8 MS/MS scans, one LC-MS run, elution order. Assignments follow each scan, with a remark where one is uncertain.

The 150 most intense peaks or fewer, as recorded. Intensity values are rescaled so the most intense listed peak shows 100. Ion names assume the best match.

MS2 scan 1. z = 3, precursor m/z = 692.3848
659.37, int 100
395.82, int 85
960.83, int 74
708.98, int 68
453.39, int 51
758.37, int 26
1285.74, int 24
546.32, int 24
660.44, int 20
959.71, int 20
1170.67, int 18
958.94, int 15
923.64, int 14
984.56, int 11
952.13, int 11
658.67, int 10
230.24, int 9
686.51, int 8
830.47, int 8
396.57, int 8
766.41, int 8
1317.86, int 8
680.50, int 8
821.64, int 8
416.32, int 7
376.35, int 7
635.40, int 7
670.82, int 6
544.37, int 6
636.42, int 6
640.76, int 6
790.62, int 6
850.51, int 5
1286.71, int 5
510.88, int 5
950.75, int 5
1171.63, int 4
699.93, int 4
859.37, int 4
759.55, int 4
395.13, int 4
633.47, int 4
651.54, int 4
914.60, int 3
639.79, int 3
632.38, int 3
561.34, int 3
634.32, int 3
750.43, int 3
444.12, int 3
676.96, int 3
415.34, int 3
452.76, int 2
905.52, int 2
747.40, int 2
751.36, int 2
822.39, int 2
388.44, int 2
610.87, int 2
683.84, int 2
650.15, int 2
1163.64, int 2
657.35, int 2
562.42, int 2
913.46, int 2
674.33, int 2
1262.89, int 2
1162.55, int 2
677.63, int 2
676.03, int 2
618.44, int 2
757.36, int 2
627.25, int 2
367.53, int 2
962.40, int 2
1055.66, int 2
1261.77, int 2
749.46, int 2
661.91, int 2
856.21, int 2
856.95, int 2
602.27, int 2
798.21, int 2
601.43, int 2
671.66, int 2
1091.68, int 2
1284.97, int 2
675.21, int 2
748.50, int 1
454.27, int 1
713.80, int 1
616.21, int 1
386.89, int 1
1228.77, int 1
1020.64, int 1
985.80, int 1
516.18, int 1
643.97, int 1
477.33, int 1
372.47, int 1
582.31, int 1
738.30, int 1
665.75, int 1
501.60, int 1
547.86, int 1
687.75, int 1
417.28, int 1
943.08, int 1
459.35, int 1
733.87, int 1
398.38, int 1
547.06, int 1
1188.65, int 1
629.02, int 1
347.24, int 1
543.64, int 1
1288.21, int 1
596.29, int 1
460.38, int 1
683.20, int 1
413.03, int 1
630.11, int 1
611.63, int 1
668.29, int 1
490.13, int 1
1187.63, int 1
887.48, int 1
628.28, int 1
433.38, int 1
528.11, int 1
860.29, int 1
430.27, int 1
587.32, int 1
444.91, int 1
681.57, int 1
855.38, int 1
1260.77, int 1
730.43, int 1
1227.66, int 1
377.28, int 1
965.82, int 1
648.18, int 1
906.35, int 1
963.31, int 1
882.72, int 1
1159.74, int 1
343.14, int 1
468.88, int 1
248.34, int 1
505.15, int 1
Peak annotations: 376.35 (y(1)); 790.62 (y(3)); 395.82 (y(3)++); 453.39 (y(4)++); 510.88 (y(5)++); 546.32 (y(6)++); 610.87 (y(7)++); 1317.86 (y(8)); 708.98 (y(9)++); 766.41 (y(10)++); 830.47 (y(11)++); 416.32 (b(1)); 544.37 (b(2)); 659.37 (b(3)); 758.37 (b(4)); 984.56 (b(6)); 1170.67 (b(8)); 1285.74 (b(9)); 850.51 (b(11)++); 686.51 (precursor-H2O+++); 377.28 (y(1) 13C); 417.28 (b(1) 13C); 660.44 (b(3) 13C); 759.55 (b(4) 13C); 1171.63 (b(8) 13C); 1286.71 (b(9) 13C)
Ranked matches:
* (tmt)-WQN(deam)VPEADDGK(tmt)K(tmt)	0.95
Precursor error: +1.1 ppm
Explained intensity: 57%

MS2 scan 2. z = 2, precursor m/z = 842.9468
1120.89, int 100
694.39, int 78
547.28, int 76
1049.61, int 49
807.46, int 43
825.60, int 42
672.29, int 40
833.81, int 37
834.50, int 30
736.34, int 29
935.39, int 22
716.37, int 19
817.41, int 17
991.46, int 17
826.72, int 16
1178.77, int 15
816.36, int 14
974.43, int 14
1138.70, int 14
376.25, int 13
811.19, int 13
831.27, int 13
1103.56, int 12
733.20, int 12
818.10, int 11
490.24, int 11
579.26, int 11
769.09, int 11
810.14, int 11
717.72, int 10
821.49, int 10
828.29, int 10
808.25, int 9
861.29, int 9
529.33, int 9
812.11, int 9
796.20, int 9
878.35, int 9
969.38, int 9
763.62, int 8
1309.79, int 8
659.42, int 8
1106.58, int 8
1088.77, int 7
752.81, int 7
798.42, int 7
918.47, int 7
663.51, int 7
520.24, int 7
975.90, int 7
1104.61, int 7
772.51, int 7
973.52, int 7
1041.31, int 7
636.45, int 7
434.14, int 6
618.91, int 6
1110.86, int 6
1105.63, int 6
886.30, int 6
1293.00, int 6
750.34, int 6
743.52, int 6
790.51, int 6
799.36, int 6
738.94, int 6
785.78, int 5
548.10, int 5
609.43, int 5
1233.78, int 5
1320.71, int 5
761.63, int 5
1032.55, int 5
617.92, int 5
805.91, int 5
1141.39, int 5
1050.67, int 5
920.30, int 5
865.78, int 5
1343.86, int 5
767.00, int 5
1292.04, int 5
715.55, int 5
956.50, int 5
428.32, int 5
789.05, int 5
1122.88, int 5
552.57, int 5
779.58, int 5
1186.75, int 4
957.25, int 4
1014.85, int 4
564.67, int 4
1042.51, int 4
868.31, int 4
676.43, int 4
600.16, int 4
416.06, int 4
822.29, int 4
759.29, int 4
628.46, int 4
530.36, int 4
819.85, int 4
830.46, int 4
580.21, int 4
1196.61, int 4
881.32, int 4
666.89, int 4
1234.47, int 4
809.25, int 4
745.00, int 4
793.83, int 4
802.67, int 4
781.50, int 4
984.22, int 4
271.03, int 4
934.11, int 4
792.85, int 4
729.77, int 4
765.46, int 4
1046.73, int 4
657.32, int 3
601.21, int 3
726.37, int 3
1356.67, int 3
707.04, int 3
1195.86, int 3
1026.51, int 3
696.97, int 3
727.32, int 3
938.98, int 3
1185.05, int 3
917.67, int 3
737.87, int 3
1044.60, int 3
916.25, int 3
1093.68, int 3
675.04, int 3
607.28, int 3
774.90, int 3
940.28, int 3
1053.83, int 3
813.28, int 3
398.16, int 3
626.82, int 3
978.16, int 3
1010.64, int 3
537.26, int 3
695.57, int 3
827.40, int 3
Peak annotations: 376.25 (y(1)); 490.24 (y(2)); 547.28 (y(3)); 694.39 (y(4)); 807.46 (y(5)); 935.39 (y(6)); 1049.61 (y(7)); 1233.78 (y(9)); 1320.71 (y(10)); 750.34 (b(7)); 878.35 (b(8)); 991.46 (b(9)); 529.33 (y(3)-H2O); 918.47 (y(6)-NH3); 1032.55 (y(7)-NH3); 1103.56 (y(8)-NH3); 434.14 (b(4)-H2O); 733.20 (b(7)-NH3); 861.29 (b(8)-NH3); 973.52 (b(9)-H2O); 974.43 (b(9)-NH3); 537.26 (a(5)); 833.81 (precursor-H2O++); 548.10 (y(3) 13C); 695.57 (y(4) 13C); 1050.67 (y(7) 13C); 1104.61 (y(8)-NH3 13C)
Ranked matches:
* YSNSIANQLFGNK(tmt)	0.99
Precursor error: +0.4 ppm
Explained intensity: 34%
Source protein: Hydrogenase maturase HydE (PAPYR_4383, M4QSW6)
Protein positions: 95-107

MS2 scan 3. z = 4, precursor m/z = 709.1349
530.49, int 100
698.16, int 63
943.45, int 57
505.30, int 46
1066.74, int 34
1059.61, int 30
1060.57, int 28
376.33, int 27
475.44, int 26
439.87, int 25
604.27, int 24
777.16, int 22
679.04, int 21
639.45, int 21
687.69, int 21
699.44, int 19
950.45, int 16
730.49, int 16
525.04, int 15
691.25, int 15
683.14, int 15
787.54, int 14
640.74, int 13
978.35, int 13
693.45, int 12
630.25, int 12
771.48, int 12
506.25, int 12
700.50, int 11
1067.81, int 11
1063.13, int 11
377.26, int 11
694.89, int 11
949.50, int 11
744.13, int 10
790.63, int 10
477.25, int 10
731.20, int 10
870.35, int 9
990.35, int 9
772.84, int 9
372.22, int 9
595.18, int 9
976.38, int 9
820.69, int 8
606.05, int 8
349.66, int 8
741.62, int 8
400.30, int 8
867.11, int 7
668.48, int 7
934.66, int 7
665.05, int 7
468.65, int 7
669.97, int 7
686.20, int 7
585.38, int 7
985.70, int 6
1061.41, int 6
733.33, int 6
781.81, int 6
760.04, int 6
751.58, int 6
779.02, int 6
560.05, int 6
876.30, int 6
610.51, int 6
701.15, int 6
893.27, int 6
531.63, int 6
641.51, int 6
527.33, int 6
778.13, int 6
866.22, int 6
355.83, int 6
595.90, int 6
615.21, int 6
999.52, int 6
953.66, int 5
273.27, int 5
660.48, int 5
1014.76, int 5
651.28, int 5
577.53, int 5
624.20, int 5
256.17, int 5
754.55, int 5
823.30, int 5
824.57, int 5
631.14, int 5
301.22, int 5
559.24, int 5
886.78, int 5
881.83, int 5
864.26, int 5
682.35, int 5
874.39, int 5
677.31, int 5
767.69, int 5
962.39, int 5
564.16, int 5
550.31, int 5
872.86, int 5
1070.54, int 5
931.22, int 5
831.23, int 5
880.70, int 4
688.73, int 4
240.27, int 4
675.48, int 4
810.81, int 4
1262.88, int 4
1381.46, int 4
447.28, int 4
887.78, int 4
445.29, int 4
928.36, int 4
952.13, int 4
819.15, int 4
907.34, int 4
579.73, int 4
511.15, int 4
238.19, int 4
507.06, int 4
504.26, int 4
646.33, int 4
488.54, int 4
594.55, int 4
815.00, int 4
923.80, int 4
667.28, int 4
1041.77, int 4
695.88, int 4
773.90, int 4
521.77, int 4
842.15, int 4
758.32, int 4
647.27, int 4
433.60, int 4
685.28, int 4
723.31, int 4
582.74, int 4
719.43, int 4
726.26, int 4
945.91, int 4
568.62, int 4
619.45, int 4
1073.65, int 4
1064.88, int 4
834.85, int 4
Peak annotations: 376.33 (y(1)); 505.30 (y(2)); 604.27 (y(3)); 733.33 (y(4)); 943.45 (y(17)++); 301.22 (b(1)); 400.30 (b(2)); 639.45 (b(5)); 439.87 (b(8)++); 949.50 (b(9)); 475.44 (b(9)++); 694.89 (b(14)++); 730.49 (b(15)++); 372.22 (a(2)); 978.35 (y(7) or y(18)++); 506.25 (y(2) 13C)
Ranked matches:
* (tmt)-AVPAAAPAAPAAAEAPEVAGGMEVEK(tmt)	0.99
Precursor error: +0.3 ppm
Explained intensity: 22%
Source protein: Pre-mRNA-processing factor 19 (PAPYR_1961, A0ABQ8UQH0)
Protein positions: 94-119

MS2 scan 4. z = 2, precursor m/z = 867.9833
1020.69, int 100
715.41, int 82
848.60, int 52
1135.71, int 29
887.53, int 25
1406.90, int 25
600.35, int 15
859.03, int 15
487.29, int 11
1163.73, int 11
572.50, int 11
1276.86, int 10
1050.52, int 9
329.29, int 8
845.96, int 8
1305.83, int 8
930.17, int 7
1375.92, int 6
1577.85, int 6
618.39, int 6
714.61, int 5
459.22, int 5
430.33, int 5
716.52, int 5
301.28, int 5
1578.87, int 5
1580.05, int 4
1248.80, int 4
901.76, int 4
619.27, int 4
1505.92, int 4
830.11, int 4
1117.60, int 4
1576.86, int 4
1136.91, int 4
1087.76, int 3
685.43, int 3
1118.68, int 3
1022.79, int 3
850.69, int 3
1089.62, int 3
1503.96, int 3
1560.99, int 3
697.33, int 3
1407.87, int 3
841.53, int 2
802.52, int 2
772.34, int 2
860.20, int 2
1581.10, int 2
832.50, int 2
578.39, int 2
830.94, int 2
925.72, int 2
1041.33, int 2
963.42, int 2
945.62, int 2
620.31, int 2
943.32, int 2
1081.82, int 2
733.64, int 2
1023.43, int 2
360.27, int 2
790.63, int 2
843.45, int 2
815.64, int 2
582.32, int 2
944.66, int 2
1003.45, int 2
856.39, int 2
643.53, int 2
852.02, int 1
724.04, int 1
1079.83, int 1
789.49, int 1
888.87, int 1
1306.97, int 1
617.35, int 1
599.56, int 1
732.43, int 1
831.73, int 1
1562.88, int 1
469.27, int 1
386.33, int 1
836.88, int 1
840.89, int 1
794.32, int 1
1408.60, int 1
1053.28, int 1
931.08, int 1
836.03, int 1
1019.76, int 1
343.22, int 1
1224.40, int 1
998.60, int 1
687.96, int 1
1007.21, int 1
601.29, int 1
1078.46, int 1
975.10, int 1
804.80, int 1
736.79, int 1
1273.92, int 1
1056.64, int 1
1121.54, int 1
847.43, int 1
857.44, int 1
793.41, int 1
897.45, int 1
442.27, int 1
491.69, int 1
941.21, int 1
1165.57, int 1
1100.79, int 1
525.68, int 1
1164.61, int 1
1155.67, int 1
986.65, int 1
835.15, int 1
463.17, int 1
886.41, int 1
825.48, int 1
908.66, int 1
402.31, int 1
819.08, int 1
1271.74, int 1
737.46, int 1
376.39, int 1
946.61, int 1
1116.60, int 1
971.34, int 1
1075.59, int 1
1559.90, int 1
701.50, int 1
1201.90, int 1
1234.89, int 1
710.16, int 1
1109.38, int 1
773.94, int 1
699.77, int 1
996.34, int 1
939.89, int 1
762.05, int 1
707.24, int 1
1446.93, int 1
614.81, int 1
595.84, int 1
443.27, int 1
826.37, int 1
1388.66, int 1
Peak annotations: 685.43 (y(6)); 848.60 (y(7)); 1020.69 (y(9)); 1135.71 (y(10)); 1305.83 (y(12)); 1406.90 (y(13)); 329.29 (b(1)); 430.33 (b(2)); 487.29 (b(3)); 600.35 (b(4)); 715.41 (b(5)); 772.34 (b(6)); 887.53 (b(7)); 1050.52 (b(8)); 1163.73 (b(9)); 1276.86 (b(10)); 1375.92 (b(11)); 1503.96 (b(12)); 1560.99 (b(13)); 1117.60 (y(10)-H2O); 301.28 (a(1)); 572.50 (y(5) or a(4)); 859.03 (precursor-H2O++); 601.29 (b(4) 13C); 716.52 (b(5) 13C); 1136.91 (y(10) 13C); 1164.61 (b(9) 13C); 1306.97 (y(12) 13C); 1407.87 (y(13) 13C)
Ranked matches:
* (tmt)-VTGLN(deam)GDYLIVQGR	0.99
Precursor error: +0.3 ppm
Explained intensity: 68%
Source protein: Radial spoke head protein 9 homolog (PAPYR_6266, A0ABQ8UFW8)
Protein positions: 46-59

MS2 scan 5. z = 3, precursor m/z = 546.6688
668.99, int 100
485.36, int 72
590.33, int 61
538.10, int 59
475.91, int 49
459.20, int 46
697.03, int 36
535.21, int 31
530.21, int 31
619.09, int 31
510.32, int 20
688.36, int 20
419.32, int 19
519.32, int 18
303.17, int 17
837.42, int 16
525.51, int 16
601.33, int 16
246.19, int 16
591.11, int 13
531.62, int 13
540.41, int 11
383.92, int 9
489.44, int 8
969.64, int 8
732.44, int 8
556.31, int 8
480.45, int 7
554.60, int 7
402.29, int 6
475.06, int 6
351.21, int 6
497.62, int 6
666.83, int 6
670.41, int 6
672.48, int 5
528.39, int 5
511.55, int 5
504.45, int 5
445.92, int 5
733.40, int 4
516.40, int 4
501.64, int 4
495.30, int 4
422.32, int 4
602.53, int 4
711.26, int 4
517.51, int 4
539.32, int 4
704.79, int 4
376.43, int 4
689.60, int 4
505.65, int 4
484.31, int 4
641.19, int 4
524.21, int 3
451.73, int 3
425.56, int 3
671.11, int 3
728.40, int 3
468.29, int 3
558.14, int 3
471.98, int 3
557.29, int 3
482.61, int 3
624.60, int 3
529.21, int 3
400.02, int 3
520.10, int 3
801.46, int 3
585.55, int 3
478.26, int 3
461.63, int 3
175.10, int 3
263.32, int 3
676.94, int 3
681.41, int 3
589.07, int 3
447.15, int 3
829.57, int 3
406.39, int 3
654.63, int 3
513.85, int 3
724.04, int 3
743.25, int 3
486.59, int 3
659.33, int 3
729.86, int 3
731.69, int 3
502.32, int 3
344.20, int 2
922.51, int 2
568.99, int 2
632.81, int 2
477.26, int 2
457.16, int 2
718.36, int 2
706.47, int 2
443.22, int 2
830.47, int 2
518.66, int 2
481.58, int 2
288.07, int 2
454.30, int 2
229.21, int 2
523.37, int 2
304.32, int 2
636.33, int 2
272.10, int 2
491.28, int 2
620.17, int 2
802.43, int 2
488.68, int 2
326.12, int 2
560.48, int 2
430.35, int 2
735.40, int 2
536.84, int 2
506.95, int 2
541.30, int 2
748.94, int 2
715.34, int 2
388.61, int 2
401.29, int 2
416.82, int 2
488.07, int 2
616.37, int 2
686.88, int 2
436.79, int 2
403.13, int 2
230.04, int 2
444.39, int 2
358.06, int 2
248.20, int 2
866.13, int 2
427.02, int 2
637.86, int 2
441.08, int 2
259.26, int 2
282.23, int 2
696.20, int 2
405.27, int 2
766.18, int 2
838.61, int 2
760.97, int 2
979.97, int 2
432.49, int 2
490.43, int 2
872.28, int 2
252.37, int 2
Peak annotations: 175.10 (y(1)); 246.19 (y(2)); 303.17 (y(3)); 402.29 (y(4)); 459.20 (y(5)); 530.21 (y(6)); 601.33 (y(7)); 688.36 (y(8)); 801.46 (y(9)); 485.36 (y(11)++); 443.22 (b(3)); 556.31 (b(4)); 383.92 (b(6)++); 837.42 (b(7)); 419.32 (b(7)++); 475.91 (b(8)++); 519.32 (b(9)++); 590.33 (b(11)++); 619.09 (b(12)++); 697.03 (b(14)++); 510.32 (b(9)-H2O++); 403.13 (y(4) 13C); 557.29 (b(4) 13C); 602.53 (y(7) 13C); 802.43 (y(9) 13C); 838.61 (b(7) 13C)
Ranked matches:
* (tmt)-AAALLPAISAAGVGAR	0.99
Precursor error: +1.1 ppm
Explained intensity: 46%
Source protein: N-alpha-acetyltransferase 25 (PAPYR_5013, A0ABQ8UIZ6)
Protein positions: 1082-1097

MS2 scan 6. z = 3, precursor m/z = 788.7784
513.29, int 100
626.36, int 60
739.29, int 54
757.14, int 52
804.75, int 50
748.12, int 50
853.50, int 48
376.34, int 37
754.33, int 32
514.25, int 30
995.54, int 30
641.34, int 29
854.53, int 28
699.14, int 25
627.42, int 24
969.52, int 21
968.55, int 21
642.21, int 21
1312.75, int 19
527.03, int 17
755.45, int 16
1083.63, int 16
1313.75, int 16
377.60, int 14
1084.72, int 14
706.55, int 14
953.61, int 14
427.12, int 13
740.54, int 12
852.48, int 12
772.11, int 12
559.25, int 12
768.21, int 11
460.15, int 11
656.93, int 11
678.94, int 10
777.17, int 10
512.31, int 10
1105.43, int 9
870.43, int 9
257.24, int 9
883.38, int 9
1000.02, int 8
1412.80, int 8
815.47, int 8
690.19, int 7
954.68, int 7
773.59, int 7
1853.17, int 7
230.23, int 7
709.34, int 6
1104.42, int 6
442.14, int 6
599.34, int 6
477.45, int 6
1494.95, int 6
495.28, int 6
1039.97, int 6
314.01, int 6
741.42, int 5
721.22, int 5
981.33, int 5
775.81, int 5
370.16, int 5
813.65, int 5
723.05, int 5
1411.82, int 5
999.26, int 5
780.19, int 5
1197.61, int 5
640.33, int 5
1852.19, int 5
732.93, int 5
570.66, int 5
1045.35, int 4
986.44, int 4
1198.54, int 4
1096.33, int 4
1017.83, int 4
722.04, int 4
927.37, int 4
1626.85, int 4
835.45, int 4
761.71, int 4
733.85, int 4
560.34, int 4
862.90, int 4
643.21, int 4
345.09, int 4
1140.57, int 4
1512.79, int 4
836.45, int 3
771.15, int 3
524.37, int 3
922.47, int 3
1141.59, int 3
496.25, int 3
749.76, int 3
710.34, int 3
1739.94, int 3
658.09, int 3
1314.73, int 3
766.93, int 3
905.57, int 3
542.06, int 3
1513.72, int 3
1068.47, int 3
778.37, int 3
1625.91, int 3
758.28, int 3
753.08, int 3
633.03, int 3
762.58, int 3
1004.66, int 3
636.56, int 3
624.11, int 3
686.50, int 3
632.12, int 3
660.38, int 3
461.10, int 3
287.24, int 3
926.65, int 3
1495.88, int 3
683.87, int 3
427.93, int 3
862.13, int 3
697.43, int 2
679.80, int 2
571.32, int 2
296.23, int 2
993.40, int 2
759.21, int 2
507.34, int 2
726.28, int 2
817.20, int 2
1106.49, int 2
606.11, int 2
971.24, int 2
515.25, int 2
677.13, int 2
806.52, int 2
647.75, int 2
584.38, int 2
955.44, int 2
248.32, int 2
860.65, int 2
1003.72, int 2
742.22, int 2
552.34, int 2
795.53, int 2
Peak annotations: 376.34 (y(1)); 513.29 (y(2)); 257.24 (y(2)++); 626.36 (y(3)); 739.29 (y(4)); 852.48 (y(5)); 953.61 (y(6)); 527.03 (y(7)++); 699.14 (y(11)++); 287.24 (b(1)); 512.31 (b(3)); 754.33 (b(5)); 853.50 (b(6)); 968.55 (b(7)); 1083.63 (b(8)); 1140.57 (b(9)); 1197.61 (b(10)); 1312.75 (b(11)); 656.93 (b(11)++); 1411.82 (b(12)); 706.55 (b(12)++); 1512.79 (b(13)); 757.14 (b(13)++); 1625.91 (b(14)); 870.43 (b(15)++); 804.75 (b(14)-H2O++); 427.12 (y(5)++ or b(6)++); 641.34 (b(4) or y(10)++); 514.25 (y(2) 13C); 627.42 (y(3) 13C); 755.45 (b(5) 13C); 854.53 (b(6) 13C); 954.68 (y(6) 13C); 1141.59 (b(9) 13C); 1198.54 (b(10) 13C); 1313.75 (b(11) 13C); 1513.72 (b(13) 13C)
Ranked matches:
* (tmt)-GPQQ(deam)IVDDGGDVTLLLHK(tmt)	0.55

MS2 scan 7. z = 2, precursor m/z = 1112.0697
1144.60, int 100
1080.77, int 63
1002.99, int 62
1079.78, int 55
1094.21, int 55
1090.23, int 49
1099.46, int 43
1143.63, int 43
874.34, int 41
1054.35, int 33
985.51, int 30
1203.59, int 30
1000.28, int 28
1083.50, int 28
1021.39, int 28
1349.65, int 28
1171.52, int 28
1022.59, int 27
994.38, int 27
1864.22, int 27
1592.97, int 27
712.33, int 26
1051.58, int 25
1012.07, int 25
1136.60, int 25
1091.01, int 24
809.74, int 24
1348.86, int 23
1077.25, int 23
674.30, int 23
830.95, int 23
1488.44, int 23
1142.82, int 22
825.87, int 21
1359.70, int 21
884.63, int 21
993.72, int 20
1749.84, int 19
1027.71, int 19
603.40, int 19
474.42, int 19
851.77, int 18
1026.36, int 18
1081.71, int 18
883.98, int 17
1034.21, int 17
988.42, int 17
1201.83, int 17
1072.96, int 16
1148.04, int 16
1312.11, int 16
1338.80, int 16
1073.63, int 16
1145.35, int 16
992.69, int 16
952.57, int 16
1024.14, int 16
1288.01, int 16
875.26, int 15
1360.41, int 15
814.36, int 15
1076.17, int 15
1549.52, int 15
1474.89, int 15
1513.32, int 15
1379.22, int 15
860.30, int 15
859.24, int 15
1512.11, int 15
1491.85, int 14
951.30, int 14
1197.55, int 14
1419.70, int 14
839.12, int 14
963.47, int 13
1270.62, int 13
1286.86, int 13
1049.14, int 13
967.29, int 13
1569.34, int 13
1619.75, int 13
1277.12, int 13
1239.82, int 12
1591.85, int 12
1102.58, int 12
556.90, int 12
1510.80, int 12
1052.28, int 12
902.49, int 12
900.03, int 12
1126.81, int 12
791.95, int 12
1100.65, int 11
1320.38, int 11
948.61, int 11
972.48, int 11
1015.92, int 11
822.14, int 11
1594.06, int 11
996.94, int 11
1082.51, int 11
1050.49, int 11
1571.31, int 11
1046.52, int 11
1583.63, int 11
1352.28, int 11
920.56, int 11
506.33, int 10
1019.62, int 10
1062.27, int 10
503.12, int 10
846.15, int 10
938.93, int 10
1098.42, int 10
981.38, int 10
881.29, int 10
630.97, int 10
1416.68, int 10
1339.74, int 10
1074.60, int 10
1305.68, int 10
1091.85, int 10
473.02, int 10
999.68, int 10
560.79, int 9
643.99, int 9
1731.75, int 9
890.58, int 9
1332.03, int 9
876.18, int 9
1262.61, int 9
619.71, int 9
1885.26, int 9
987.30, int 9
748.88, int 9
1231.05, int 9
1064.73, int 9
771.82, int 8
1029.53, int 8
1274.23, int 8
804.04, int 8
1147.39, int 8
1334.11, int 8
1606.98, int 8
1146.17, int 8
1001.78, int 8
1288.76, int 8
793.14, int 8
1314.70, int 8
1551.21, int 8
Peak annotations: 474.42 (y(3)); 674.30 (y(5)); 884.63 (y(7)); 985.51 (y(8)); 1419.70 (y(12)); 1591.85 (y(14)); 503.12 (b(3)); 874.34 (b(8)); 1021.39 (b(9)); 1619.75 (b(15)); 603.40 (y(4) or a(5)); 1102.58 (precursor-H2O++); 875.26 (b(8) 13C)
Ranked matches:
* (tmt)-ESGGATAAFSETPLAEWLR with an M+1 precursor	0.80

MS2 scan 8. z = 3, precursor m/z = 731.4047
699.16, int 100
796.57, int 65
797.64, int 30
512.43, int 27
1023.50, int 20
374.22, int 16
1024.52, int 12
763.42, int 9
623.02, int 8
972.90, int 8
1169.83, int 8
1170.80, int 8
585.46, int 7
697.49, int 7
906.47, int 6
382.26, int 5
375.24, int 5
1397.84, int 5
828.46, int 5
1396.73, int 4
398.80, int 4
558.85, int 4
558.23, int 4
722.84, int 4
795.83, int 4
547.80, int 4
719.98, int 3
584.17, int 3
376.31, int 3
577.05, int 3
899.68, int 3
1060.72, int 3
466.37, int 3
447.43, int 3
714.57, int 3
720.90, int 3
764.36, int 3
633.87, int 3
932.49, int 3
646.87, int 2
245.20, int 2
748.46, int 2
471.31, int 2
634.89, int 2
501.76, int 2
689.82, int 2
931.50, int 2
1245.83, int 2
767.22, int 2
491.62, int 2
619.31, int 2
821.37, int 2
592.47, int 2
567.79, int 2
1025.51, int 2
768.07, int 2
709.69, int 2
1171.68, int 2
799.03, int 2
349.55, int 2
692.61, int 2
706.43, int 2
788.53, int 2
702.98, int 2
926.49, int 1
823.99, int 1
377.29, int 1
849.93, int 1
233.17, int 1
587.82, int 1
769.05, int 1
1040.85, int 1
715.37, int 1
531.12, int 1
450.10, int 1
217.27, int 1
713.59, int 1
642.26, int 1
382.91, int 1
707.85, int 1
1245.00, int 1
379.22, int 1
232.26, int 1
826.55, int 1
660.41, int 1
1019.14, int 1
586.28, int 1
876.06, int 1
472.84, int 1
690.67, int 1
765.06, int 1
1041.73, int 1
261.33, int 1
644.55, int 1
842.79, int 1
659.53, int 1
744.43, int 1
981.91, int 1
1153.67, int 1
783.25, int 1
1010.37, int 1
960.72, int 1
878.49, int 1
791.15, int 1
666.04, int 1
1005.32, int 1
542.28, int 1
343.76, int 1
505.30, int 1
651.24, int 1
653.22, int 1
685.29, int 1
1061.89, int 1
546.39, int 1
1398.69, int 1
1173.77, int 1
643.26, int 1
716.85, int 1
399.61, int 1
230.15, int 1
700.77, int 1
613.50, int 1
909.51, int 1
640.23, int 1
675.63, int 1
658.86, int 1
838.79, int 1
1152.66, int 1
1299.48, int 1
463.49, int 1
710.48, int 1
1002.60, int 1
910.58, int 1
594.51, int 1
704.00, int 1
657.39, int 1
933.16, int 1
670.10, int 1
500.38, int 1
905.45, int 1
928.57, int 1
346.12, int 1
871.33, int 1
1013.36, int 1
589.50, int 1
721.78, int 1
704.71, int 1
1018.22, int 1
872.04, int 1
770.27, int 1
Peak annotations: 763.42 (y(6)); 382.26 (y(6)++); 1023.50 (y(8)); 512.43 (y(8)++); 1396.73 (y(11)); 699.16 (y(11)++); 748.46 (y(12)++); 471.31 (b(2)); 697.49 (b(4)); 796.57 (b(5)); 1169.83 (b(8)); 585.46 (b(8)++); 633.87 (b(9)++); 689.82 (y(11)-H2O++); 764.36 (y(6) 13C); 797.64 (b(5) 13C); 1024.52 (y(8) 13C); 1397.84 (y(11) 13C)
Ranked matches:
* (tmt)-LQLLVPFQ(deam)PYPQEAYR	0.95
Precursor error: +1.9 ppm
Explained intensity: 57%

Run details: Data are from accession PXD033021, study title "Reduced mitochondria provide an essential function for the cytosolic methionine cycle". Source organism: Paratrimastix pyriformis. The sample: material: cells; tmt channels: differential centrifugation subcellular fractions (LOPIT). Enzyme used for proteolysis: trypsin. Acquisition: CID on Orbitrap Fusion. Fragment m/z values are accurate only to about 0.5.